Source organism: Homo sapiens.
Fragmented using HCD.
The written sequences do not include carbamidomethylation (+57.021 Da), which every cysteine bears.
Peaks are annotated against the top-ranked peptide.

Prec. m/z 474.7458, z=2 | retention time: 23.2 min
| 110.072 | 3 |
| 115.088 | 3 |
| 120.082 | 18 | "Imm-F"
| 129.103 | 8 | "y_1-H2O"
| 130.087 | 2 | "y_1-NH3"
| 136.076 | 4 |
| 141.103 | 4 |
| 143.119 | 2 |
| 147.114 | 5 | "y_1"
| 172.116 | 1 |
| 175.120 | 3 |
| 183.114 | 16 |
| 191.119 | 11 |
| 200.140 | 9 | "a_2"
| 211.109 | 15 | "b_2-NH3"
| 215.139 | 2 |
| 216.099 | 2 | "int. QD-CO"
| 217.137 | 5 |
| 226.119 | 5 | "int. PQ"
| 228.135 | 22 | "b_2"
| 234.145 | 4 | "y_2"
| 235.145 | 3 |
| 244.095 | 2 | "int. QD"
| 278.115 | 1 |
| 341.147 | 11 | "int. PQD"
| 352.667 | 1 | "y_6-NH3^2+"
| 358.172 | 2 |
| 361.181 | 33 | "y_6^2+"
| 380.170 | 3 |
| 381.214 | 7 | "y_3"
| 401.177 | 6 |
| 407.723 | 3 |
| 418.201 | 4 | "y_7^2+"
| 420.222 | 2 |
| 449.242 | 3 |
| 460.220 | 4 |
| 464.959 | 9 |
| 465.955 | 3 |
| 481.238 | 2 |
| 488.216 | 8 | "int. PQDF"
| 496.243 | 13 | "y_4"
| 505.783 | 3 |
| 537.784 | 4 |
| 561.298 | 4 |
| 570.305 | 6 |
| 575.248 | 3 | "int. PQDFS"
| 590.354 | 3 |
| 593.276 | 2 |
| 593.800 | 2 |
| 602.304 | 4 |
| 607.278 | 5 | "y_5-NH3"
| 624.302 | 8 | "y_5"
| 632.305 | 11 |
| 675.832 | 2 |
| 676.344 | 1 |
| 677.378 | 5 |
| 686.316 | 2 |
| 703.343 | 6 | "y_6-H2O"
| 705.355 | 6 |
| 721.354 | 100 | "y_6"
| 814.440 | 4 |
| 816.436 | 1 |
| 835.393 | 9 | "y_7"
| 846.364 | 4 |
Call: INPQDFSK - 99%
Modified residues: none
Monoisotopic mass: 947.4712 Da
Error: +6.1 ppm
Explained intensity: 65%
Bond coverage: 7 of 7
Protein match: Alcohol dehydrogenase class-3 (ADH5, P11766)
Residues: 241-248
Precursor neutral mass: 947.477 Da